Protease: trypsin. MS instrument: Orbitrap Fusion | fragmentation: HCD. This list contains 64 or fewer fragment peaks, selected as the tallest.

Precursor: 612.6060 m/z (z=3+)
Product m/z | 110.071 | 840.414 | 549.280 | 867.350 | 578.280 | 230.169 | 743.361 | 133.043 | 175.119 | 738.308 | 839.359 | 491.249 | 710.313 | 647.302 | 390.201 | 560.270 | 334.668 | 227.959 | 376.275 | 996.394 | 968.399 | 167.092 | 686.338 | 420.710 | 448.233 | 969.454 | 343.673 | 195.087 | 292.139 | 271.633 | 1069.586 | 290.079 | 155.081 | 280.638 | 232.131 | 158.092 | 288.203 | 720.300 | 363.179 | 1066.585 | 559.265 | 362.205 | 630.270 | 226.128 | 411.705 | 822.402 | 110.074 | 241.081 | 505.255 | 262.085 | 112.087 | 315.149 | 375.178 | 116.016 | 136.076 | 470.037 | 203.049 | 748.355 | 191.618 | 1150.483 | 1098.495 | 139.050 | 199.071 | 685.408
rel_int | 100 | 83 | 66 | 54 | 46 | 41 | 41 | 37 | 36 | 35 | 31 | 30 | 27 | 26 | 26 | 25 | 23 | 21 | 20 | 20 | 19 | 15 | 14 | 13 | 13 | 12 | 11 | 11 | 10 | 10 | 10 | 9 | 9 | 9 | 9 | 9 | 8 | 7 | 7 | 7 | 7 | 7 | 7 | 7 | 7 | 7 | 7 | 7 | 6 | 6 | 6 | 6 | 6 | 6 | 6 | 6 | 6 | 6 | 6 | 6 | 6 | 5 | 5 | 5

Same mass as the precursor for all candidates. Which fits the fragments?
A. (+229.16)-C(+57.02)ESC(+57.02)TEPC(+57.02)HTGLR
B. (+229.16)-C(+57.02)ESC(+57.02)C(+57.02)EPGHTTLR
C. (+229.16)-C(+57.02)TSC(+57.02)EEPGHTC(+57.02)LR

Answer: C
Matched b and y ions: 9 for A, 3 for B and 17 for C.

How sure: confident, 99%
Annotated peaks:
110.071	imm. H
112.087	imm. R-17
133.043	imm. C(cam)
155.081	internal PG
158.092	y1-17
167.092	internal GH-28
175.119	y1
195.087	internal GH
230.169	intact tag
262.085	internal TC(+57.02)
288.203	y2
290.079	internal C(+57.02)E
292.139	internal PGH
334.668	y5-18(2+)
343.673	y5(2+)
362.205	a1
363.179	y6-18(2+)
390.201	b1
411.705	y7-18(2+)
420.710	y7(2+)
448.233	y3
491.249	b2
549.280	y4
560.270	b3-18
578.280	b3
686.338	y5
710.313	a4
720.300	b4-18
738.308	b4
743.361	y6
822.402	y7-18
839.359	a5
840.414	y7
867.350	b5
968.399	a6
969.454	y8
996.394	b6
1098.495	y9